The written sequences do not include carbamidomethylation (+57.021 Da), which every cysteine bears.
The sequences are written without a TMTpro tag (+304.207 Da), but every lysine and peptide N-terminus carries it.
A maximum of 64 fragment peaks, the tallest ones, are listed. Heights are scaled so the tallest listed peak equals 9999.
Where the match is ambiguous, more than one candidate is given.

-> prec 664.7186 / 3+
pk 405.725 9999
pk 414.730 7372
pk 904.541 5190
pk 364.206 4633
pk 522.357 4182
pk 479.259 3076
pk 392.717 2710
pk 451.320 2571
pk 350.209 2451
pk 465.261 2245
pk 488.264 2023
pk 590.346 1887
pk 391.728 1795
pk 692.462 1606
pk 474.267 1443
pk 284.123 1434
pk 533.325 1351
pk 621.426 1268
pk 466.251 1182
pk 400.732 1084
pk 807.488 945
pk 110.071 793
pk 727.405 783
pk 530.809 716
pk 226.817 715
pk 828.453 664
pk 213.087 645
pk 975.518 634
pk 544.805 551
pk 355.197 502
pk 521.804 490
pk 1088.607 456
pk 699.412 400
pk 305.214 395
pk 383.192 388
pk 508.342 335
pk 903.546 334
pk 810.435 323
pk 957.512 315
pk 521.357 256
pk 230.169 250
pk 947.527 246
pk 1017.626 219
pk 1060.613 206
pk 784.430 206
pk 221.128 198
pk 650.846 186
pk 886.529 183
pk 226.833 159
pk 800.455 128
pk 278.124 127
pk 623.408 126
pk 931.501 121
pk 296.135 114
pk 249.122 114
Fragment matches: 451.320 y1, 522.357 y2, 621.426 y3, 692.462 y4, 807.488 y5, 904.541 y6, 1017.626 y7, 533.325 b2, 590.346 b3, 727.405 b4, 364.206 b4^2, 828.453 b5, 414.730 b5^2, 975.518 b6, 488.264 b6^2, 1088.607 b7, 544.805 b7^2, 650.846 b9^2, 886.529 y6-18, 355.197 b4-18^2, 810.435 b5-18, 405.725 b5-18^2, 957.512 b6-18, 479.259 b6-18^2, 699.412 a4, 800.455 a5, 947.527 a6, 1060.613 a7, 213.087 internal PD, 221.128 internal TF-28, 249.122 internal TF, 278.124 internal GHT-18, 284.123 internal PDA, 296.135 internal GHT, 383.192 internal PDAV, 110.071 imm. H, 305.214 whole tag
Interpretation: LDGHTFIPDAVAK [99%]
Theoretical neutral mass: 1991.1337 Da; Mass error: +0.1 ppm; Bonds covered: 11 of 12; Protein: UDP-N-acetylmuramoyl-L-alanyl-D-glutamate--2,6-diaminopimelate ligase (murE, Q6MIF4); Taxon: Bdellovibrio bacteriovorus; Observed mass: 1991.134 Da; Order not fixed by the main ion series: L1-D2

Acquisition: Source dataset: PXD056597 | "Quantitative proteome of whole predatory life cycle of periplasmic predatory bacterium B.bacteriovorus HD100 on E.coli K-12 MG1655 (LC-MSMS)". The sample was sourced from Bdellovibrio bacteriovorus HD100. Recorded for this sample: strain: HD100 and K-12 MG1655; material: cell pellet; genotype: wild type; medium: Ca/HEPES buffer. The digest was prepared with trypsin. Source instrument: Orbitrap Fusion Lumos.